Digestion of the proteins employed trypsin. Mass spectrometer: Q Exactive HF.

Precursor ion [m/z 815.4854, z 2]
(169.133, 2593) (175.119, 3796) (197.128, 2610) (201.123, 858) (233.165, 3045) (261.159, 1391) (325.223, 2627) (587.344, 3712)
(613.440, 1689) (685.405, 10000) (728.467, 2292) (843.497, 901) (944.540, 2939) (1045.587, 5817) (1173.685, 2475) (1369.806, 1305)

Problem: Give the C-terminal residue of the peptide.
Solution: R (arginine).

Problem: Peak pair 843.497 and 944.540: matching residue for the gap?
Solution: Gap 101.043: threonine (T), residue mass 101.048.

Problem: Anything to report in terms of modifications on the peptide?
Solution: Reportable modification: yes; deamidation on N8.

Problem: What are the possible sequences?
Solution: FLPVKTTN[+0.9840]DLLLVR (0.99)

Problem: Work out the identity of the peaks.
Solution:
175.119: y1
613.440: y5
728.467: y6
843.497: y7
944.540: y8
1045.587: y9
1173.685: y10
587.344: y10++
1369.806: y12
685.405: y12++
261.159: b2
233.165: a2
169.133: internal PV-CO
197.128: internal PV
325.223: internal PVK

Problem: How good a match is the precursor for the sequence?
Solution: Error +3.7 ppm vs. calculated m/z 815.4823.